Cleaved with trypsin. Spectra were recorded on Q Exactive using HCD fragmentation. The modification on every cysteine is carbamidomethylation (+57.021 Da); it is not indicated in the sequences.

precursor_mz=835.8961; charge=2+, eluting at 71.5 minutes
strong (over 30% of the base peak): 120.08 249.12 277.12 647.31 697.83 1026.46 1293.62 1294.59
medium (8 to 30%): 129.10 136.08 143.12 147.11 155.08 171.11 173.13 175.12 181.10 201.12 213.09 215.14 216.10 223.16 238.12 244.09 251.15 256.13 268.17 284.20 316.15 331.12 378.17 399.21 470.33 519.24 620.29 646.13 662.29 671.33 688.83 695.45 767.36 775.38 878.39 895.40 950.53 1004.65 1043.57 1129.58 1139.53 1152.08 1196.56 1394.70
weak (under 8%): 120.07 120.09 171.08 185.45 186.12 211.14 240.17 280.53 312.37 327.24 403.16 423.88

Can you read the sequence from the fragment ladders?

Precursor m/z 835.8961, charge 2+, neutral mass 1669.778 Da.

y ladder, starting at 19.018 for water plus a proton, read from the C-terminus:
y1 147.11: +128.09 = K
y(n) 519.24: +372.13 = a gap (residues unknown)
y(n) 620.29: +101.05 = T
y(n) 767.36: +147.07 = F
y(n) 895.40: +128.04 = Q
y(n) 1026.46: +131.06 = M
y(n) 1139.53: +113.07 = L/I
y(n) 1196.56: +57.03 = G
y(n) 1293.62: +97.06 = P
What is left from the last y ion to MH+: 377.16 = a gap (residues unknown)

b series, N-terminal end first, starting from the mass of a proton (1.007):
b2 277.12: +276.11 = a gap (could be E + F, in either order)
b3 378.17: +101.05 = T

Result: [gap 276.11]TPGLMQFT[gap 372.13]K, incomplete where a mass is shown. Read L as L or I.

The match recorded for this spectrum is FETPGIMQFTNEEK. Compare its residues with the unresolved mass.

The gap of 276.11 is FE, calculated 276.111.
The gap of 372.13 is NEE, calculated 372.128.
Its calculated mass is 1669.766 Da, and the precursor gives 1669.778.

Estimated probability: 99%
Fragment assignments: 147.11 y(1) +K; 519.24 y(4) +NEE; 620.29 y(5) +T; 767.36 y(6) +F; 895.40 y(7) +Q; 1026.46 y(8) +M; 1139.53 y(9) +I; 1196.56 y(10) +G; 1293.62 y(11) +P; 647.31 y(11)^2; 697.83 y(12)^2 +T; 277.12 b(2) +FE; 378.17 b(3) +T; 129.10 y(1)-18; 878.39 y(7)-17; 688.83 y(12)-18^2; 249.12 a(2); 143.12 internal GI-28; 155.08 internal PG; 171.11 internal GI; 216.10 internal TN; 238.12 internal TPG-18; 244.09 internal NE; 256.13 internal TPG; 268.17 internal PGI; 399.21 internal PGIM; 120.08 F immonium